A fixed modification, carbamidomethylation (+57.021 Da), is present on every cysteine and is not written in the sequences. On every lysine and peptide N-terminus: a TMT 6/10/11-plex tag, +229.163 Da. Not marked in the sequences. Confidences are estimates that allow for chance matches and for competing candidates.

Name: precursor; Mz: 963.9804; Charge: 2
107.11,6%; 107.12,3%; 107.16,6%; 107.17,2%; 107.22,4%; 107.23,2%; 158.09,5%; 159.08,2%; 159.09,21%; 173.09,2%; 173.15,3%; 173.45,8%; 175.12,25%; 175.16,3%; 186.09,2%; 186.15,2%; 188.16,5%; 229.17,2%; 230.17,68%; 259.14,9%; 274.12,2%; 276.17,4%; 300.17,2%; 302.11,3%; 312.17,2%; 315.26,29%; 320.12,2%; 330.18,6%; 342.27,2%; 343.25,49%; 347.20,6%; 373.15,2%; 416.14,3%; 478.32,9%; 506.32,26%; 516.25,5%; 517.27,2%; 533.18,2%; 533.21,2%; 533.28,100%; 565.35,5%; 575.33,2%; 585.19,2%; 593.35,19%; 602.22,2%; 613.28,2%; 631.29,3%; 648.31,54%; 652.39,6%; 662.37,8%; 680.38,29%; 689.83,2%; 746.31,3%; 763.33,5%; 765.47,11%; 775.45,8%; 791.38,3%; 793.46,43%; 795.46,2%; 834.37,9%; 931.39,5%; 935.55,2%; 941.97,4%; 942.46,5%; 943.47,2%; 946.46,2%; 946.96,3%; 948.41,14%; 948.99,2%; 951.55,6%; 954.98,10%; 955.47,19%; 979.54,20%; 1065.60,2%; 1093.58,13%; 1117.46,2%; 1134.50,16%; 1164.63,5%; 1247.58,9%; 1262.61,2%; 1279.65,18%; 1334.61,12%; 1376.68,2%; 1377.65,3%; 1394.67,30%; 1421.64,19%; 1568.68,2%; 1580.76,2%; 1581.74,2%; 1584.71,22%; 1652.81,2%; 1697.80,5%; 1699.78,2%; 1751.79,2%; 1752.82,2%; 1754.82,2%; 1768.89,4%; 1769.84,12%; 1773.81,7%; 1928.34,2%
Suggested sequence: LYSSLWNADDWATR
Reliability: fair, 70%
Competing matches: IYSSLWNADDWATR (speculative, 30%)
Leucine and isoleucine cannot be told apart here.
Assignments for the first candidate:
- 175.12: y1+ +R
- 276.17: y2+ +T
- 347.20: y3+ +A
- 533.28: y4+ +W
- 648.31: y5+ +D
- 834.37: y7+ +AD
- 948.41: y8+ +N
- 1134.50: y9+ +W
- 1247.58: y10+ +L
- 1334.61: y11+ +S
- 1421.64: y12+ +S
- 1584.71: y13+ +Y
- 343.25: b1+ +L
- 506.32: b2+ +Y
- 593.35: b3+ +S
- 680.38: b4+ +S
- 793.46: b5+ +L
- 979.54: b6+ +W
- 1093.58: b7+ +N
- 1164.63: b8+ +A
- 1279.65: b9+ +D
- 1394.67: b10+ +D
- 1580.76: b11+ +W
- 158.09: y1-NH3+
- 259.14: y2-NH3+
- 330.18: y3-NH3+
- 516.25: y4-NH3+
- 631.29: y5-NH3+
- 746.31: y6-NH3+
- 931.39: y8-NH3+
- 1117.46: y9-NH3+
- 575.33: b3-H2O+
- 662.37: b4-H2O+
- 775.45: b5-H2O+
- 1262.61: b9-NH3+
- 1377.65: b10-NH3+
- 315.26: a1+
- 478.32: a2+
- 565.35: a3+
- 652.39: a4+
- 765.47: a5+
- 951.55: a6+
- 1065.60: a7+
- 954.98: precursor-H2O++
- 955.47: precursor-NH3++
- 173.09: int(AT)
- 186.09: int(NA)
- 300.17: int(LW)
- 373.15: int(DWA)
- 416.14: int(NADD)
- 159.09: W immonium
- 230.17: cleaved tag

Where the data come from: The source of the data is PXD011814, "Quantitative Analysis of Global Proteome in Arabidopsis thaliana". The biological source of the sample is Arabidopsis thaliana. Liquid nitrogen grinding, urea lysis, TCA precipitation, trypsin digestion, TMT 6-plex labelling, high pH RP-HPLC into 18 fractions, nanoLC-MS/MS on Q Exactive with EASY-nLC 1000. Experimental condition: material: seedling. The digesting enzyme was trypsin. Instrument = Q Exactive; fragmentation = HCD.